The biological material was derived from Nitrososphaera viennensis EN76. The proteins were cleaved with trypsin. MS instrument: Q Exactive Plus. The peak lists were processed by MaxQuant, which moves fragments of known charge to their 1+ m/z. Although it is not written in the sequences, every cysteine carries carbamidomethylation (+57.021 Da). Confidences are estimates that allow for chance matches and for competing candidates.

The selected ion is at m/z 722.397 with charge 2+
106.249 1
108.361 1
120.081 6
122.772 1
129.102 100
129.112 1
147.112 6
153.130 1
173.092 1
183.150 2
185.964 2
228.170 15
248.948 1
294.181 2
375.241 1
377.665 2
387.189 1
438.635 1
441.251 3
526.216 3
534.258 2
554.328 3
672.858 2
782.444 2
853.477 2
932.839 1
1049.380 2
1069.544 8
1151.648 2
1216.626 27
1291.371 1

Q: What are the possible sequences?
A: VKFDTAVELFFK
ID confidence: very strong
Competing matches: none close

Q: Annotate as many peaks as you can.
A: immonium F 120.081; y1-H2O 129.102; y1 147.112; b2 228.170; y2 294.181; b3 375.241; internal DTAV 387.189; y3 441.251; y4 554.328; y11²⁺ 672.858; y6 782.444; y7 853.477; y9 1069.544; y10 1216.626

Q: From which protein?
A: Transcription factor E (tfe, A0A060HLC0), residues 126 to 137.

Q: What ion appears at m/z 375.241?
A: The m/z 375.241 peak is b3, meaning the first 3 residues (VKF), charge 1+.